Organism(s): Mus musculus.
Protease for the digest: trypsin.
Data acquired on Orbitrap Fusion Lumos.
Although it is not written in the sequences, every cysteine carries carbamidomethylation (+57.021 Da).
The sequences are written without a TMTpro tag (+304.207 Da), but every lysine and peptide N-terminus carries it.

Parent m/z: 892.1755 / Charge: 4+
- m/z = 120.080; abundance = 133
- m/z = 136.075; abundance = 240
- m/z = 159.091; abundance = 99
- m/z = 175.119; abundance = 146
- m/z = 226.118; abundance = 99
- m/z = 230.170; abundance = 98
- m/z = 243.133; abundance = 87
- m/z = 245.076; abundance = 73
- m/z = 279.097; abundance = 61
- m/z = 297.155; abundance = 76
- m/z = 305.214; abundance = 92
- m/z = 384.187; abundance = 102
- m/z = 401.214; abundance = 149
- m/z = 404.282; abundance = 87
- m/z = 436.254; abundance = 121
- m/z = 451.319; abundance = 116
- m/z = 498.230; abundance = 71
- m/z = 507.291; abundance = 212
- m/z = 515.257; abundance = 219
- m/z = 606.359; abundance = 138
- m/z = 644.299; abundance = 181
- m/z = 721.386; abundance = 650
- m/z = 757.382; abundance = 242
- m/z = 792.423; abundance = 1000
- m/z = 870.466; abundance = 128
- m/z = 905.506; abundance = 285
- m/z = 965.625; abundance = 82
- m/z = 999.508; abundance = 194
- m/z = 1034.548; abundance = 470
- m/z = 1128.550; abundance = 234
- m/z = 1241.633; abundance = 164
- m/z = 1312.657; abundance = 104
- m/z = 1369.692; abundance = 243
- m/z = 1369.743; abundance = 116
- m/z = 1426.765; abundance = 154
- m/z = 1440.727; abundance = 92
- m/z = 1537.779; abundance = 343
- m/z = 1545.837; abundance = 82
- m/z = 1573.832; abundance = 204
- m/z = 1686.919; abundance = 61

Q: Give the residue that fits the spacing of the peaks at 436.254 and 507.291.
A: The spacing of 71.037 matches alanine (A), whose residue mass is 71.037.

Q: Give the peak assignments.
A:
y1: 175.119
y3: 401.214
y4: 515.257
y5: 644.299
y6: 757.382
y7: 870.466
y8: 999.508
y9: 1128.550
y10: 1241.633
y12: 1369.692
y13: 1440.727
y14: 1537.779
b1: 436.254
b2: 507.291
b3: 606.359
b4: 721.386
b5: 792.423
b6: 905.506
b7: 1034.548
y3-NH3: 384.187
y4-NH3: 498.230
PAG internal: 226.118
LE internal: 243.133
DE internal: 245.076
YD internal: 279.097
PAGA internal: 297.155
imm. Y: 136.075
whole tag: 305.214

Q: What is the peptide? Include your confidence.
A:
- MAVDALEYDESAEDANPAGALEEILENPER 99%

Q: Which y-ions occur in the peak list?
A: y1, y3, y4, y5, y6, y7, y8, y9, y10, y12, y13 and y14.

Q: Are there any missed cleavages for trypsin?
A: No site was missed.

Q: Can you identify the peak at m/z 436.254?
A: The peak at m/z 436.254 belongs to b1, i.e. the first residue (M), charge 1+.

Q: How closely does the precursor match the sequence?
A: Theory gives m/z 892.1757; the error is then -0.3 ppm.